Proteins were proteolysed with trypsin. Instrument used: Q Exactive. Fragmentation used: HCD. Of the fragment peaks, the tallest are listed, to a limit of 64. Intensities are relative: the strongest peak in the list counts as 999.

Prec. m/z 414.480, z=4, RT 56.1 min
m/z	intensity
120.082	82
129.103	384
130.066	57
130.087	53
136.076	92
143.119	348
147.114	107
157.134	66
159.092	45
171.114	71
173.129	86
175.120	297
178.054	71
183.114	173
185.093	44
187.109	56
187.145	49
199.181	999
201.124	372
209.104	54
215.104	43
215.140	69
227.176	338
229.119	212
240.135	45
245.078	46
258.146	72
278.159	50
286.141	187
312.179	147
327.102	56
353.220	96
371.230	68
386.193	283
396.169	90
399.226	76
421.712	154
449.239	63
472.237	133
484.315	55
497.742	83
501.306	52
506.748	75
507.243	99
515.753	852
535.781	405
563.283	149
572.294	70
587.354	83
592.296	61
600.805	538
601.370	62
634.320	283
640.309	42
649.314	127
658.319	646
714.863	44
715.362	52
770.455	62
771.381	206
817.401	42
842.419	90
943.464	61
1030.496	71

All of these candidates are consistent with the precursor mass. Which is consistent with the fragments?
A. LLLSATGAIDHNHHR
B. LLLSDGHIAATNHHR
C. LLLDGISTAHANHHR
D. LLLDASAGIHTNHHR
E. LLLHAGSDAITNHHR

LLLDGISTAHANHHR (C).

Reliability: 90%
Marked peaks: internal-GI-28 143.119; internal-GI 171.114; internal-IS-28 173.129; y1 175.120; internal-IS-18 183.114; a2 199.181; internal-IS 201.124; internal-AH 209.104; b2 227.176; internal-LD 229.119; internal-GIS-18 240.135; internal-GIS 258.146; internal-LDG 286.141; y2 312.179; y6^2 386.193; internal-LLDG 399.226; y7^2 421.712; y3 449.239; y8^2 472.237; y9-18^2 506.748; y9-17^2 507.243; y9^2 515.753; y4 563.283; y10^2 572.294; y11-17^2 592.296; y11^2 600.805; y5 634.320; y12-18^2 649.314; y12^2 658.319; y13^2 714.863; y13^2 isotope 715.362; y6 771.381; y7 842.419; y8 943.464; y9 1030.496